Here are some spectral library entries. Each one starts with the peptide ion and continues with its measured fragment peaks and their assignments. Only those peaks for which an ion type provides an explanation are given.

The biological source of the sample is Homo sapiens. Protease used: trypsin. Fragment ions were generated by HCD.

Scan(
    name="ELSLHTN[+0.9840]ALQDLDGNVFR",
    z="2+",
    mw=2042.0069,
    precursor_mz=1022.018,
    mz=[1600.776, 1464.729, 1463.737, 1362.681, 1247.651, 1176.602, 1063.528, 1046.504, 1013.008, 935.462, 867.423, 849.414, 848.433, 820.438, 800.892, 791.893, 778.382, 707.353, 663.348, 592.323, 580.312, 562.302, 552.317, 421.260, 312.157, 305.163, 251.151, 239.116, 225.124, 215.140, 175.120, 110.072],
    relInt=[52, 312, 290, 191, 310, 218, 250, 121, 229, 235, 45, 130, 103, 409, 163, 198, 50, 133, 60, 999, 128, 126, 105, 62, 178, 50, 119, 67, 61, 63, 140, 303],
    ion=["y14", "y13 isotope", "y13", "y12", "y11", "y10", "y9", "y9-NH3", "parent-H2O 2+", "y8", "b8", "b8-H2O", "y15-H2O 2+", "y7", "y14 2+", "y14-H2O 2+", "b7-H2O", "y6", "b6-H2O", "y5", "b5", "b5-H2O", "a5", "y3", "b3-H2O", "y2-NH3", "int LH", "int HT", "b2-H2O", "a2", "y1", "immonium H"]
)
Match confidence: confident

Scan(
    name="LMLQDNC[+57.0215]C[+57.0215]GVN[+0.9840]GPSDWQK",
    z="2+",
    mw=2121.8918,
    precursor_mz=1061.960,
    mz=[1637.643, 1522.615, 1408.559, 1248.522, 1088.498, 1031.476, 932.411, 914.402, 817.386, 760.367, 698.317, 576.279, 461.250, 358.217, 357.178, 275.170, 258.147, 245.132, 242.150, 217.137, 147.113],
    relInt=[226, 149, 68, 199, 229, 60, 999, 68, 947, 308, 51, 55, 218, 60, 145, 64, 119, 439, 191, 327, 171],
    ion=["y14", "y13", "y12", "y11", "y10", "y9", "y8", "y8-H2O", "y7", "y6", "b6-NH3", "y4", "y3", "b3", "int LQD", "y2", "y2-NH3", "b2", "int LQ", "a2", "y1"]
)
Match confidence: confident